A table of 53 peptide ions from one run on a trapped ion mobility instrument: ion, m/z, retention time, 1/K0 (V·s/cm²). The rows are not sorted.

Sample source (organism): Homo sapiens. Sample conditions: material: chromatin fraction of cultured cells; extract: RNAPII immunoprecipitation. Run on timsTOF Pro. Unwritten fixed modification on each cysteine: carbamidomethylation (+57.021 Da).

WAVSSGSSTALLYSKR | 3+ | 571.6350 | 23.2 min | 0.860
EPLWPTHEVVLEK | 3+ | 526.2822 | 26.5 min | 0.859
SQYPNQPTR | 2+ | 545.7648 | 8.1 min | 0.829
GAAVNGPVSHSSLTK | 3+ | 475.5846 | 10.8 min | 0.732
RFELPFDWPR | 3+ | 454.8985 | 35.6 min | 0.749
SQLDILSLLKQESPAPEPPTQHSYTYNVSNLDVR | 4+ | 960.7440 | 38.4 min | 0.938
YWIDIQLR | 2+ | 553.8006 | 34.6 min | 0.875
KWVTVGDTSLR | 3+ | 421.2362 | 19.3 min | 0.749
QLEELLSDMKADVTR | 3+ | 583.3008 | 32.5 min | 0.859
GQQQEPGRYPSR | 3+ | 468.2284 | 7.1 min | 0.737
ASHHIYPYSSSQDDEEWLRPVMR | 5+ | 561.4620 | 24.8 min | 0.844
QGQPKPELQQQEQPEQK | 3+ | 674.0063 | 9.5 min | 0.819
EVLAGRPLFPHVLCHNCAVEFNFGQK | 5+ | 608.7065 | 30.5 min | 0.866
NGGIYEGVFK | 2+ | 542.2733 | 23.6 min | 0.839
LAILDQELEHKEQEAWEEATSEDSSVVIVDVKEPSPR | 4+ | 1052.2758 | 35.8 min | 1.187
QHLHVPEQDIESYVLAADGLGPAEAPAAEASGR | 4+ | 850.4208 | 33.5 min | 0.915
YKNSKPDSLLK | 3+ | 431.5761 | 9.6 min | 0.722
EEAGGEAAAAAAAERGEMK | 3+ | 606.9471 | 15.8 min | 0.921
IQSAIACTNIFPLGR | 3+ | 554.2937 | 33.6 min | 0.778
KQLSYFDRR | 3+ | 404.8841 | 11.5 min | 0.720
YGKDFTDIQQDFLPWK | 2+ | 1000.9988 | 36.2 min | 1.122
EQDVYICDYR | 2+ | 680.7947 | 21.2 min | 0.931
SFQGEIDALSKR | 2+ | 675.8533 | 23.6 min | 0.993
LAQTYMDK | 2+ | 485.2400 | 18.0 min | 0.823
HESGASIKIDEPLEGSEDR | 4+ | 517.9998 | 17.3 min | 0.846
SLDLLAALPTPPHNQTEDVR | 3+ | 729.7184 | 34.2 min | 0.883
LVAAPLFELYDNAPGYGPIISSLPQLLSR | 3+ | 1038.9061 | 42.9 min | 1.084
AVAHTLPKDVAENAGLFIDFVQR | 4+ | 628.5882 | 36.1 min | 0.933
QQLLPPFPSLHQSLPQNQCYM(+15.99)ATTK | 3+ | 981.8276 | 31.4 min | 1.026
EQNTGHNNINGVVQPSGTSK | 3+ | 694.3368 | 11.1 min | 0.832
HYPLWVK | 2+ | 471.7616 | 19.6 min | 0.849
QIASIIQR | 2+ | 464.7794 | 18.3 min | 0.784
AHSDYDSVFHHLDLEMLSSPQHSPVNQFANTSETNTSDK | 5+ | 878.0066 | 32.0 min | 1.074
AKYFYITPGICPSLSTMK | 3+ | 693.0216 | 31.3 min | 0.909
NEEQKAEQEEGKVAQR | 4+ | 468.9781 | 9.8 min | 0.731
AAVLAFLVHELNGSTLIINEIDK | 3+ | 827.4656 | 42.8 min | 1.076
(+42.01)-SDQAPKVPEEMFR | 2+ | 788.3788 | 26.2 min | 1.013
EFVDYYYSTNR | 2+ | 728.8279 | 23.9 min | 0.972
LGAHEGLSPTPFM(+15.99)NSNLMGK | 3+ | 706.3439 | 25.0 min | 0.856
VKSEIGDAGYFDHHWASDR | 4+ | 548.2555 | 19.5 min | 0.827
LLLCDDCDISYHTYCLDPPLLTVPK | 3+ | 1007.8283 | 38.9 min | 1.010
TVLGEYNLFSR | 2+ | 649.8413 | 31.8 min | 0.954
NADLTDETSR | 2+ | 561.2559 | 9.7 min | 0.824
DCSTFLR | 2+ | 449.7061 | 18.0 min | 0.779
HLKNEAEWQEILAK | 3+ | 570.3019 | 23.5 min | 0.880
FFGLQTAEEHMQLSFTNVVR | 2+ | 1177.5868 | 38.4 min | 1.284
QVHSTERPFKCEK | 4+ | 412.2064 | 6.0 min | 0.717
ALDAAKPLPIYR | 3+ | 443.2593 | 21.1 min | 0.757
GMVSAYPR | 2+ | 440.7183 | 13.8 min | 0.781
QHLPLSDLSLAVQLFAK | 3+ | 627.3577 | 42.7 min | 0.902
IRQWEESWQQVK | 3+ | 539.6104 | 20.8 min | 0.805
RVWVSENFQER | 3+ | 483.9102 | 18.3 min | 0.772
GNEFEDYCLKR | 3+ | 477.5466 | 18.0 min | 0.741